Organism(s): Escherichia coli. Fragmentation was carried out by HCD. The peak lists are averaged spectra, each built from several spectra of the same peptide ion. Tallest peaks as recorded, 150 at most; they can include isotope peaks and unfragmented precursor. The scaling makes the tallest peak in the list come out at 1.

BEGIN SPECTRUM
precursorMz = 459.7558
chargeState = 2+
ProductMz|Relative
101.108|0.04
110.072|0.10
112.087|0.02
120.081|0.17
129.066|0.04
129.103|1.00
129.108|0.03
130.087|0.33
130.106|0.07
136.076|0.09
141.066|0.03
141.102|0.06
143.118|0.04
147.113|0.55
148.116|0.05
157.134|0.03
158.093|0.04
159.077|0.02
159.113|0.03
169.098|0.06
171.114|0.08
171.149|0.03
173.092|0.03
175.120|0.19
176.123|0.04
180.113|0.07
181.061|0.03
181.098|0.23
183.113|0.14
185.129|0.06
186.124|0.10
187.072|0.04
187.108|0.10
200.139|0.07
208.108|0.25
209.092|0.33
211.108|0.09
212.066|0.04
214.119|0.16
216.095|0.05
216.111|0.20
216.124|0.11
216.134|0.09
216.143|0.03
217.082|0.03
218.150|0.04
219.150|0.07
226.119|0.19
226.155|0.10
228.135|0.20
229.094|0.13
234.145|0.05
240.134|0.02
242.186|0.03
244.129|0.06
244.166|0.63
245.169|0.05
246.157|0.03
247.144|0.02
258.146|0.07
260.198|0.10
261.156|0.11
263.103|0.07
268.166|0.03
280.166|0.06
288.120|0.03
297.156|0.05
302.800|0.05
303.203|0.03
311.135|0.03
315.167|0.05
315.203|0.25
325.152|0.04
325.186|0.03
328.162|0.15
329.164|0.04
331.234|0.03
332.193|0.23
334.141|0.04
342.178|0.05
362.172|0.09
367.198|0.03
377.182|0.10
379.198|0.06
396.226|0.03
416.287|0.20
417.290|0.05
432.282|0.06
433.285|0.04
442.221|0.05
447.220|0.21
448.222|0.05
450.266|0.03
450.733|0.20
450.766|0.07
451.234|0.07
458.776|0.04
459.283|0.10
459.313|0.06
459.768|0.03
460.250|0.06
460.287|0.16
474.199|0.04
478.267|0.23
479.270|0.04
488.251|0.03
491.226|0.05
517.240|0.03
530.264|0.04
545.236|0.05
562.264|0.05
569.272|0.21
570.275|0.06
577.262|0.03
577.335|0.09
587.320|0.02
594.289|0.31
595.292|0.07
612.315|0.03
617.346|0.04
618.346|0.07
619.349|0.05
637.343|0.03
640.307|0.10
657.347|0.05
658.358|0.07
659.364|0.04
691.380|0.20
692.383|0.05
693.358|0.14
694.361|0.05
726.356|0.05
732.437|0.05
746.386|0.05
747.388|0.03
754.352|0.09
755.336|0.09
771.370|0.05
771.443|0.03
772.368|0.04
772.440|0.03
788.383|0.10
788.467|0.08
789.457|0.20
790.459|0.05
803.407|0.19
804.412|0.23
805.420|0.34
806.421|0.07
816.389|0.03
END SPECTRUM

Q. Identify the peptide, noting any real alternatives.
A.
* INNVYAPK (99%)

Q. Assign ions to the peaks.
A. 147.113 [y1] | 244.166 [y2] | 315.203 [y3] | 478.267 [y4] | 577.335 [y5] | 691.380 [y6] | 805.420 [y7] | 228.135 [b2] | 342.178 [b3] | 129.103 [y1-H2O] | 130.087 [y1-NH3] | 226.155 [y2-H2O] | 460.250 [y4-H2O] | 211.108 [b2-NH3] | 325.152 [b3-NH3] | 200.139 [a2] | 328.162 [internal NNV] | 377.182 [internal NVY] | 448.222 [internal NVYA] | 491.226 [internal NNVY] | 101.108 [immonium K] | 136.076 [immonium Y] | 130.106 [y1-H2O iso1] | 148.116 [y1 iso1] | 245.169 [y2 iso1] | 329.164 [internal NNV iso1] | 479.270 [y4 iso1] | 692.383 [y6 iso1] | 806.421 [y7 iso1]